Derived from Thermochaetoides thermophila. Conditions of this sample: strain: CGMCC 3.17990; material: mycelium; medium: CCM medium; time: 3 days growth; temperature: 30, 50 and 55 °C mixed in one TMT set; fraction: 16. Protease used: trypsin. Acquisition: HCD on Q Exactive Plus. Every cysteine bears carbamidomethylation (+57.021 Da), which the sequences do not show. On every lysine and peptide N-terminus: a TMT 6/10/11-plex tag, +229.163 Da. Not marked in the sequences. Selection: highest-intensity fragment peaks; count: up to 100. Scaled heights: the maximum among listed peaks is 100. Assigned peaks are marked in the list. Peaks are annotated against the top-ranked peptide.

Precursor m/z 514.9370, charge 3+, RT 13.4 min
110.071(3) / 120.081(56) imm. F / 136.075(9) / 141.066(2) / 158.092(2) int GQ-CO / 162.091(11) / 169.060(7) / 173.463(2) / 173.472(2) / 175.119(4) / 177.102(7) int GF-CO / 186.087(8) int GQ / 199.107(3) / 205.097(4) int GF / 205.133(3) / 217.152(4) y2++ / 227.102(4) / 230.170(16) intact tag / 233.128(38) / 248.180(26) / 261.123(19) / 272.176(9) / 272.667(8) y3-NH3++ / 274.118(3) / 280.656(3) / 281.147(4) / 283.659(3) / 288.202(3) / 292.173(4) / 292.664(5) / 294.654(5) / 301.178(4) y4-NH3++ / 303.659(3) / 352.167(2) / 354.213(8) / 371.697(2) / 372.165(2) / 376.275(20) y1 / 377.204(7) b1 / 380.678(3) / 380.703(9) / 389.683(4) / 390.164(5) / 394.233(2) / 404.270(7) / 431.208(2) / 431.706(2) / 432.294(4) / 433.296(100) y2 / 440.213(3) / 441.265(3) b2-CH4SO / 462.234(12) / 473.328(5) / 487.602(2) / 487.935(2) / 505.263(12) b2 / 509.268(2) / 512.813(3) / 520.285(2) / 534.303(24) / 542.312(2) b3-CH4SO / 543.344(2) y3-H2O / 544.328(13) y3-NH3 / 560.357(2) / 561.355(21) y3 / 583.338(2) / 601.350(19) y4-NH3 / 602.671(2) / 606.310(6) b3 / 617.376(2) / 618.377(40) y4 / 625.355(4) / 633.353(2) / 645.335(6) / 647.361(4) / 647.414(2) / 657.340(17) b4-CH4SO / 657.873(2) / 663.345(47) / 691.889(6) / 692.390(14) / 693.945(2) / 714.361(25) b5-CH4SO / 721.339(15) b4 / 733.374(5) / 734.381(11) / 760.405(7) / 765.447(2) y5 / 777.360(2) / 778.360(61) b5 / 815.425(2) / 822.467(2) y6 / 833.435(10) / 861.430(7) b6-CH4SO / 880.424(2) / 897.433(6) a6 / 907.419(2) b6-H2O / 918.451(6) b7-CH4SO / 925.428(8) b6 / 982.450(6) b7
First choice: M(+15.99)QTDGFGQGK
P(correct): 99%
Theoretical neutral mass: 1541.7914 Da | Bond coverage: 9 of 9 | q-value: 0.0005 | Observed mass: 1541.789 Da | Order not shown by the fragments: none